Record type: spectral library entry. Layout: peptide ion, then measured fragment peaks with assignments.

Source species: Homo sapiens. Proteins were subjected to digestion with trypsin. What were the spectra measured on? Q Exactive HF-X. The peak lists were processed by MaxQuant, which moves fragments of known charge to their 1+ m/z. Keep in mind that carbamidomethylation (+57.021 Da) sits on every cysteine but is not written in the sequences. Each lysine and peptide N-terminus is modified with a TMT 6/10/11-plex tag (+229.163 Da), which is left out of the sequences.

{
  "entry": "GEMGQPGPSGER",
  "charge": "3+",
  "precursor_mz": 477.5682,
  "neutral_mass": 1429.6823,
  "msms": [[101.071, 131, "imm(Q)"], [104.053, 175, "imm(M)"], [110.071, 921], [120.081, 322], [155.082, 165], [158.093, 108, "y1-NH3"], [175.119, 534, "y1"], [209.103, 87], [213.689, 111], [230.170, 999, "whole tag"], [248.181, 171], [376.276, 435], [388.240, 159, "a2"], [416.235, 628, "b2"], [448.215, 161, "y4"], [469.297, 136], [475.345, 128], [519.281, 124, "a3"], [540.335, 295], [545.268, 526, "y5"], [547.276, 391, "b3"], [559.304, 259], [586.377, 118], [589.251, 165], [601.388, 86], [602.290, 448, "y6"], [604.298, 410, "b4"], [611.372, 336], [621.323, 314], [630.343, 82], [675.371, 91], [699.342, 587, "y7"], [704.361, 195, "a5"], [723.435, 107], [732.356, 217, "b5"], [747.436, 98], [797.457, 98], [889.547, 210], [889.596, 258], [953.578, 402]]
}
Confidence in the match: very strong

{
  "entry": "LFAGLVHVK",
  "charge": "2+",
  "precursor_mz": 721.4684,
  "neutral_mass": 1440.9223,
  "msms": [[102.055, 32], [110.071, 161, "imm(H)"], [120.081, 201, "imm(F)"], [136.076, 43], [157.133, 48], [165.102, 29], [175.119, 81], [175.156, 56], [188.160, 37], [230.171, 498, "whole tag"], [237.135, 28, "VH internal"], [241.083, 29], [245.077, 41], [248.181, 49], [315.260, 124, "a1"], [343.255, 223, "b1"], [376.276, 331, "y1"], [456.279, 51], [475.345, 225, "y2"], [490.323, 170, "b2"], [561.360, 98, "b3"], [612.404, 289, "y3"], [614.254, 39], [618.383, 122, "b4"], [625.346, 27], [643.406, 29], [668.362, 40], [703.472, 90, "a5"], [711.471, 96, "y4"], [731.466, 227, "b5"], [811.469, 34], [830.535, 268, "b6"], [839.453, 52], [881.580, 78, "y6"], [952.616, 55, "y7"], [967.594, 150, "b7"], [1066.665, 35, "b8"], [1099.684, 110, "y8"], [1285.807, 374], [1441.932, 999, "precursor"]]
}
Confidence in the match: very strong